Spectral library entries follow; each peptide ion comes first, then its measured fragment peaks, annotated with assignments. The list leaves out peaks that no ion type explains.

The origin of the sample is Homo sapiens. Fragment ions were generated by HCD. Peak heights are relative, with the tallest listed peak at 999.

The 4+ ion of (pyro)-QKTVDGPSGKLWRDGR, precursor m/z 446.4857
175.118 344 y1+
222.122 185 b2-H2O+
232.139 721 y2+
240.133 326 b2+
323.170 83 b3-H2O+
341.181 159 b3+
391.215 252 y10+++
401.718 124 y6++
410.220 301 y11+++
412.255 51 a4+
422.238 49 b4-H2O+
440.247 148 b4+
494.276 477 y8++
528.783 128 y9-H2O++
537.265 83 b5-H2O+
537.791 999 y9++
586.316 249 y10++
605.822 51 y11-H2O++
606.319 100 y11-NH3++
614.828 500 y11++
663.336 107 y12-H2O++
663.835 159 y12-NH3++
672.340 391 y12++
Est. probability: 99%